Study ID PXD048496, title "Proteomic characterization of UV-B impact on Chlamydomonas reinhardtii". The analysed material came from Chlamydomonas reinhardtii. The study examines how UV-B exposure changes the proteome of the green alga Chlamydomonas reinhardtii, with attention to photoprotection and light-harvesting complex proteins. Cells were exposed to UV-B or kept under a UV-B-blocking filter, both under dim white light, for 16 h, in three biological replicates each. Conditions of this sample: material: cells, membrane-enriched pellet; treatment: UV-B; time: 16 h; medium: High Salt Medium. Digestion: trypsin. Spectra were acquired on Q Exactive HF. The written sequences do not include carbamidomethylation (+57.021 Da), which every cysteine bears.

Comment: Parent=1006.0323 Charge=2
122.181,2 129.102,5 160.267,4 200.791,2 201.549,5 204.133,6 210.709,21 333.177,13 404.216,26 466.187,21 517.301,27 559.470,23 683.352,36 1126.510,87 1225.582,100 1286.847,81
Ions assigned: 204.133 -> y2, 333.177 -> y3, 404.216 -> y4, 517.301 -> y5, 1126.510 -> b10, 1225.582 -> b11, 129.102 -> y1-18
Candidate peptides:
1. RQEGDNIQNAVLGVIAEGK (confidence 90%)
Mods: none; Molecular formula: C84H143N27O30; Calculated monoisotopic mass: 2010.0494 Da; Error: +0.3 ppm; Intensity explained: 58%; Bond coverage: 6 of 18; From protein: Isopropylmalate dehydrogenase-like domain-containing protein (CHLRE_02g143250v5, A0A2K3E3Z0); Residues: 299-317; Species: Chlamydomonas reinhardtii; Observed mass: 2010.050 Da; Residues whose order the peaks leave open: R1-A10, L12-V14, G18-K19